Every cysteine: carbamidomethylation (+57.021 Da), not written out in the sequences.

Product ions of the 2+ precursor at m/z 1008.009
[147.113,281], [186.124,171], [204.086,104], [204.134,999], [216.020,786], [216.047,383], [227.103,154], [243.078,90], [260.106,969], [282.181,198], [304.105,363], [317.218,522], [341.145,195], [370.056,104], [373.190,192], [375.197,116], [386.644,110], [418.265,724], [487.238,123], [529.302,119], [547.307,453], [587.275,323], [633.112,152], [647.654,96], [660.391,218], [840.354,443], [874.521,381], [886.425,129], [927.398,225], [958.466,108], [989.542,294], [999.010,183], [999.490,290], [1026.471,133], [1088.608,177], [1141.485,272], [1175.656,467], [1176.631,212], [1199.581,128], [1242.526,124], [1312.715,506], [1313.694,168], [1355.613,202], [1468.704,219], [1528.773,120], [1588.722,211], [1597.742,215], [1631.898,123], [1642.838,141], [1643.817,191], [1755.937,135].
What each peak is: 147.113 is y1 | 204.134 is y2 | 317.218 is y3 | 418.265 is y4 | 547.307 is y5 | 660.391 is y6 | 874.521 is y8 | 989.542 is y9 | 1088.608 is y10 | 1175.656 is y11 | 1312.715 is y12 | 1528.773 is y14 | 1642.838 is y15 | 1755.937 is y16 | 958.466 is y17²⁺ | 260.106 is b2 | 373.190 is b3 | 487.238 is b4 | 840.354 is b7 | 927.398 is b8 | 1026.471 is b9 | 1141.485 is b10 | 1242.526 is b11 | 1355.613 is b12 | 1468.704 is b13 | 1597.742 is b14 | 186.124 is y2-H2O | 529.302 is y5-H2O | 999.010 is parent-H2O²⁺ | 999.490 is parent-NH3²⁺
Best candidate: VCINSEHSVDTLLETLGK [99%]
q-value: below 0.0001 | From protein: Copper transport protein ATOX1 (ATOX1, Q3T0E0) | Measured neutral mass: 2014.003 Da

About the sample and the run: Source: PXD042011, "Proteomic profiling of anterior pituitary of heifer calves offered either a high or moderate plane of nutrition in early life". The biological source of the sample is Bos taurus. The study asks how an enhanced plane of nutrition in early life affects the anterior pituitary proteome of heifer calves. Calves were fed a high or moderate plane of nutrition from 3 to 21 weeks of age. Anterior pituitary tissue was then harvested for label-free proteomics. Sample conditions: material: anterior pituitary; time: 21 weeks of age. The proteins were cleaved with trypsin. Fragmentation: HCD; instrument: Q Exactive HF.